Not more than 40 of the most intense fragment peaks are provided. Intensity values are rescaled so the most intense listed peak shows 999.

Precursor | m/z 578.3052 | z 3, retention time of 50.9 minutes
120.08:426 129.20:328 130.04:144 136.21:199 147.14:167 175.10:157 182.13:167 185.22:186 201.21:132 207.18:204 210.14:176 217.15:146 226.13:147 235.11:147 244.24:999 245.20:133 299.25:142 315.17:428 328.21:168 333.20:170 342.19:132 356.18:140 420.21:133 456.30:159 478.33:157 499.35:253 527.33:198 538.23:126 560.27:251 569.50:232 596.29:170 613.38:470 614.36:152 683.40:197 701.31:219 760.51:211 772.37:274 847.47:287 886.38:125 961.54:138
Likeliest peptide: KAQQASSANSFNALAPK 0.99
Mods: none
Formula: C74H121N23O25
Precursor error: +1.9 ppm
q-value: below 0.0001
Species: Salmonella phage
Precursor neutral mass: 1731.894 Da
Order taken from the database: K1-Q3, A13-L14
Peaks accounted for: 120.08 = immonium F; 129.20 = y1-H2O; 147.14 = y1; 182.13 = b2-H2O; 226.13 = y2-H2O; 244.24 = y2; 315.17 = y3; 328.21 = b3; 456.30 = b4; 478.33 = b10-H2O^2+; 499.35 = y5; 527.33 = b5; 560.27 = y11^2+; 596.29 = b6-H2O or y6-NH3; 613.38 = y6; 683.40 = b7-H2O; 701.31 = b7; 760.51 = y7; 772.37 = b8; 847.47 = y8; 886.38 = b9; 961.54 = y9

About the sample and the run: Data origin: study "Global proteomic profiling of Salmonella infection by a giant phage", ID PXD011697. This one is from Salmonella phage SPN3US. The proteins had been digested by trypsin. Spectrometer: Orbitrap Fusion Lumos. MS2 resolution: low (0.5 m/z tolerance).